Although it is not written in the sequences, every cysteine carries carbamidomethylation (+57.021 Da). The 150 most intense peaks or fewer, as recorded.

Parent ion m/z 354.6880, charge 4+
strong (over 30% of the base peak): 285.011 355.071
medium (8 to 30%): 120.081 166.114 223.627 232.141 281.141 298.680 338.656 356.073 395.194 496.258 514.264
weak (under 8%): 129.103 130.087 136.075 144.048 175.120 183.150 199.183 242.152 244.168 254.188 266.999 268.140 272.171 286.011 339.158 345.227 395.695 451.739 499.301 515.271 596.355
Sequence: ERLDLLDDDRR
Confidence: confident
Mods: none; Molecular formula: C57H98N20O22; Precursor error: +4.5 ppm; Explained intensity: 33%; Measured neutral mass: 1414.723 Da; Residues whose order the peaks leave open: E1-D4
What each peak is: 175.120 [y1+]; 166.114 [y2++]; 223.627 [y3++]; 281.141 [y4++]; 338.656 [y5++]; 395.194 [y6++]; 451.739 [y7++]; 514.264 [b4+]; 268.140 [b2-H2O+]; 496.258 [b4-H2O+]; 339.158 [y5++ isotope]; 395.695 [y6++ isotope]; 515.271 [b4+ isotope]

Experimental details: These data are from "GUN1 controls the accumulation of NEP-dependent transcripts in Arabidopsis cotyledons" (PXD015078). The sample was taken from Arabidopsis thaliana. Sample conditions: strain: Col-0; genotype: wild type; material: seedlings (cotyledons); treatment: lincomycin; time: 6 days after sowing; extract: soluble protein fraction. Protease used: trypsin. The mass spectrometer used for acquisition was Q Exactive.